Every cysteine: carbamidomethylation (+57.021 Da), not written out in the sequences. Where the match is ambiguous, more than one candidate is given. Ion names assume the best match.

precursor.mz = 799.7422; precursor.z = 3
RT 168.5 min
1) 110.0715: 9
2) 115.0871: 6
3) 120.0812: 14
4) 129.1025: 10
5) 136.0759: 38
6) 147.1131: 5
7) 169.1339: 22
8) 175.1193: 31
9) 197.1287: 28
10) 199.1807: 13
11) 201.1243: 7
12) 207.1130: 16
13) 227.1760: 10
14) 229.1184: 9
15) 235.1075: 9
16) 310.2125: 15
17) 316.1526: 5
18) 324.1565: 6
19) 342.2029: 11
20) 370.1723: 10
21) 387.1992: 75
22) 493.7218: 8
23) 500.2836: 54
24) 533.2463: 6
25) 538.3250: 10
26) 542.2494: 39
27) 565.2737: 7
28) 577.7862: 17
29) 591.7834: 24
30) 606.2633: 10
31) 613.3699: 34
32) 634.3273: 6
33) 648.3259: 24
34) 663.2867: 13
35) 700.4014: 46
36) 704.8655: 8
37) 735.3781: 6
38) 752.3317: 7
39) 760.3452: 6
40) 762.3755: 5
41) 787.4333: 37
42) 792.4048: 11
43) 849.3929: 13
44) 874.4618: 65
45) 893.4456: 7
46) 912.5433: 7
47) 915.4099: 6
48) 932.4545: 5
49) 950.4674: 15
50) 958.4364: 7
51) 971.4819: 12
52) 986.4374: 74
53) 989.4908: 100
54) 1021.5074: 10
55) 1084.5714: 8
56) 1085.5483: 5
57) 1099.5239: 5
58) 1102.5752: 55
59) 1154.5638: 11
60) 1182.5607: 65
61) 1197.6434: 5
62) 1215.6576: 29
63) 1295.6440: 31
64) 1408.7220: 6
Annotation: y1 +R at 175.12, y3 +PD at 387.20, y4 +L at 500.28, y5 +I at 613.37, y6 +S at 700.40, y7 +S at 787.43, y8 +S at 874.46, y9 +D at 989.49, y10 +L at 1102.58, y11 +L at 1215.66, b2 +AY at 235.11, b5 +SFH at 606.26, b6 +G at 663.29, b7 +P at 760.35, b9 +PE at 986.44, b9++ at 493.72, b10++ +P at 542.25, b11 +V at 1182.56, b11++ at 591.78, b12 +L at 1295.64, b12++ at 648.33, b13 +L at 1408.72, b13++ at 704.87, b14++ +D at 762.38, y3-NH3 at 370.17, y9-H2O at 971.48, y10-H2O at 1084.57, y10-NH3 at 1085.55, y11-H2O at 1197.64, b10-H2O++ at 533.25, a2 at 207.11, a9 at 958.44, a11 at 1154.56, int PV-CO at 169.13, int PV at 197.13, int LL-CO at 199.18, int SI at 201.12, int LL at 227.18, int LD at 229.12, int PVL at 310.21, int LDS at 316.15, int PPE at 324.16, int LLD at 342.20, int PVLLD at 538.33, H immonium at 110.07, F immonium at 120.08, Y immonium at 136.08
Assignment: AYSFHGPPEPVLLDSSSILPDR
Match confidence: very high
Next best: n/a
PTMs: none; Molecular formula: C109H165N27O34; Explained intensity: 89%; Bond coverage: 16 of 21; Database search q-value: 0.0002; Observed mass: 2396.205 Da; Peptide ends: one end was not made by the enzyme; Order not fixed by the main ion series: A1-Y2, S3-H5, P8-E9, P20-D21

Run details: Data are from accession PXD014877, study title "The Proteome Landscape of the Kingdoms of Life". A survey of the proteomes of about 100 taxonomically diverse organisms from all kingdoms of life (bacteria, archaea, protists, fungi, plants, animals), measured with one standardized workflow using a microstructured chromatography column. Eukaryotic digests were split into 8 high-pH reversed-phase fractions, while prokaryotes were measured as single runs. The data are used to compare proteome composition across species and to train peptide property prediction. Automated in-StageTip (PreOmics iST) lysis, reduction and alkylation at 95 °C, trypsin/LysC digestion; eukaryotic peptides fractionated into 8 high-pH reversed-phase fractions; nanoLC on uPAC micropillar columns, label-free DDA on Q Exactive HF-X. Sample conditions: organism: Gallus gallus; fraction: high-pH fraction 7. Digest: trypsin. MS/MS fragmentation: HCD.